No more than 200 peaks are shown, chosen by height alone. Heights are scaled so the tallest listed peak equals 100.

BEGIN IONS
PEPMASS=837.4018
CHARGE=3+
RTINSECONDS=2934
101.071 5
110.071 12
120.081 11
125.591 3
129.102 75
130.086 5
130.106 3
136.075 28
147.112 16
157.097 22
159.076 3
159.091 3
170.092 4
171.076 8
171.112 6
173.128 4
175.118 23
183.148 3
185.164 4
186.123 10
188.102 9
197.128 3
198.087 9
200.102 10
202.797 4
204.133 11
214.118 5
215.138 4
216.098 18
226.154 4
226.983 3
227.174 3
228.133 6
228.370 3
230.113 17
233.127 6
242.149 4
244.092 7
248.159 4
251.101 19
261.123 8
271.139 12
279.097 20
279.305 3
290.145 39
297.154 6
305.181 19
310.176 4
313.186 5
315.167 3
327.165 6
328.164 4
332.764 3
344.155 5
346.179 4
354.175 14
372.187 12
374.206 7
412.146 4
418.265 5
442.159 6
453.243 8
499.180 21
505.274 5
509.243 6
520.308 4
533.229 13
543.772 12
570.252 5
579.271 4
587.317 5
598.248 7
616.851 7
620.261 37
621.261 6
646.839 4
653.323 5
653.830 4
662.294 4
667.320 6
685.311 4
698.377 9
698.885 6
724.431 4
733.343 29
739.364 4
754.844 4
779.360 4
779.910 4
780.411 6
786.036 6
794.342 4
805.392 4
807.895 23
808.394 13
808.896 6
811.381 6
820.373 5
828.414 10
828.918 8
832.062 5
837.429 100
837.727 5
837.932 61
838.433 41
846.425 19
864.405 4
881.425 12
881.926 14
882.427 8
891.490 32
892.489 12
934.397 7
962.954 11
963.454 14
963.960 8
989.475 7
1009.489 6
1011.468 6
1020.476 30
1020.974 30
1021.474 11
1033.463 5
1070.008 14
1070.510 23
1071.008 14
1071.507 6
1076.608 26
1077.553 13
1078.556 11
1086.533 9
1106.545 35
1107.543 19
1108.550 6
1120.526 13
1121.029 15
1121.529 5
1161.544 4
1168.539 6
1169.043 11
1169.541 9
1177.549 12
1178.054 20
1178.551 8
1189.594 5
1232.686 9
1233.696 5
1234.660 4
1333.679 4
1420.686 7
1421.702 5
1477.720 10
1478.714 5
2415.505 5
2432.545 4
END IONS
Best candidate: GVNTVDYFHGGEKPYLISGADDR
Reliability: secure
PTMs: none
Formula: C111H164N30O37
Calculated monoisotopic mass: 2509.1874 Da
Intensity explained: 56%
Cleavages seen: 17 of 22
Protein: Coatomer subunit beta' (LOC116298777, A0A6P8I3Q1)
Position in protein: 187-209
Fragment assignments:
m/z 175.118: y1
m/z 290.145: y2
m/z 533.229: y5
m/z 620.261: y6
m/z 733.343: y7
m/z 846.425: y8
m/z 1009.489: y9
m/z 1106.545: y10
m/z 1420.686: y13
m/z 1477.720: y14
m/z 739.364: y14++
m/z 807.895: y15++
m/z 881.425: y16++
m/z 962.954: y17++
m/z 1020.476: y18++
m/z 1070.008: y19++
m/z 1120.526: y20++
m/z 1177.549: y21++
m/z 157.097: b2
m/z 271.139: b3
m/z 372.187: b4
m/z 1033.463: b9
m/z 989.475: b18++
m/z 1168.539: b22++
m/z 828.414: y8-H2O
m/z 1011.468: y18-H2O++
m/z 1169.043: y21-NH3++
m/z 354.175: b4-H2O
m/z 453.243: b5-H2O
m/z 129.102: a2
m/z 186.123: int(VN-CO)
m/z 188.102: int(NT-CO)
m/z 198.087: int(NT-H2O)
m/z 214.118: int(VN)
m/z 216.098: int(NT)
m/z 226.154: int(KP)
m/z 227.174: int(LI)
m/z 233.127: int(PY-CO)
m/z 244.092: int(GGE)
m/z 251.101: int(DY-CO)
m/z 261.123: int(PY)
m/z 279.097: int(DY)
m/z 297.154: int(VNT-H2O)
m/z 315.167: int(VNT)
m/z 374.206: int(PYL)
m/z 110.071: immonium H
m/z 120.081: immonium F
m/z 136.075: immonium Y
m/z 130.106: a2 M+1
m/z 621.261: y6 M+1
m/z 808.394: y15++ M+1
m/z 808.896: y15++ M+2
m/z 881.926: y16++ M+1
m/z 882.427: y16++ M+2
m/z 963.454: y17++ M+1
m/z 963.960: y17++ M+2
m/z 1020.974: y18++ M+1
m/z 1021.474: y18++ M+2
m/z 1070.510: y19++ M+1
m/z 1071.008: y19++ M+2
m/z 1071.507: y19++ M+3
m/z 1107.543: y10 M+1
m/z 1108.550: y10 M+2
m/z 1121.029: y20++ M+1
m/z 1121.529: y20++ M+2
m/z 1169.541: y21-NH3++ M+1
m/z 1178.054: y21++ M+1
m/z 1178.551: y21++ M+2
m/z 1478.714: y14 M+1

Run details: The origin of the sample is Actinia fragacea. The sample: material: nematocysts; extract: SDT buffer protein extract, trypsin digest. The digesting enzyme was trypsin. MS used: Q Exactive HF.